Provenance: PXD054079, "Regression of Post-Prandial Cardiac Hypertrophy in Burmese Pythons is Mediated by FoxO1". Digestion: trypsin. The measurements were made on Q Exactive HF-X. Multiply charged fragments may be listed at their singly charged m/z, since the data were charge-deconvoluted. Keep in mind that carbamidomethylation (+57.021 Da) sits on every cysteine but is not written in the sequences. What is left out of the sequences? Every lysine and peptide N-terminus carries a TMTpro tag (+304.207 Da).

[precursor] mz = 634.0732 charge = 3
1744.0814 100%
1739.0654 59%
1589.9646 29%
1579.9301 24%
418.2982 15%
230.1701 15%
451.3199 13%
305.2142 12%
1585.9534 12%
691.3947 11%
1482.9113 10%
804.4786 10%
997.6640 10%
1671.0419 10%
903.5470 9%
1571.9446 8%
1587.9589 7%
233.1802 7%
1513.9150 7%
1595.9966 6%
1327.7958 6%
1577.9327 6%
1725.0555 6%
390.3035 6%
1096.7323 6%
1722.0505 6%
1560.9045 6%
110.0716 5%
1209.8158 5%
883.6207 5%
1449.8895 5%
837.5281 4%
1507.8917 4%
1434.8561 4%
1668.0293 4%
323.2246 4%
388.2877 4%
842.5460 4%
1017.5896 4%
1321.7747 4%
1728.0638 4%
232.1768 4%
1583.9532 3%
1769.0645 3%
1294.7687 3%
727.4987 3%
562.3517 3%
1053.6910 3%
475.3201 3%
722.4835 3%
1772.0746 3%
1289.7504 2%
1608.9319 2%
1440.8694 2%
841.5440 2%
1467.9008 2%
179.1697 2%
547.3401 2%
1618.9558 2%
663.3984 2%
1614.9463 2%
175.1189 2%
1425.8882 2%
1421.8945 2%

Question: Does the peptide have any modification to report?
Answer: The answer is no.

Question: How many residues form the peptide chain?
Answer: 9 amino acid residues.

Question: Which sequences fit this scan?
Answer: LGSELVNKK (high, 99%)

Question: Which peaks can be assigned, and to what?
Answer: 451.3199 y1; 883.6207 y2; 997.6640 y3; 1096.7323 y4; 1209.8158 y5; 1425.8882 y7; 1482.9113 y8; 418.2982 b1; 475.3201 b2; 562.3517 b3; 691.3947 b4; 804.4786 b5; 903.5470 b6; 1017.5896 b7; 1449.8895 b8; 390.3035 a1; 663.3984 a4; 1421.8945 a8; 305.2142 tag ion

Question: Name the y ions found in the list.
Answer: y1, y2, y3, y4, y5, y7 and y8.

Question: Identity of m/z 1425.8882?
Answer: Assignment for m/z 1425.8882: y7, i.e. the last 7 residues (SELVNKK), charge 1+.

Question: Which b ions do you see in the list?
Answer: b1, b2, b3, b4, b5, b6, b7 and b8.

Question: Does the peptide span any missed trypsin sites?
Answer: After K8; 1 in total.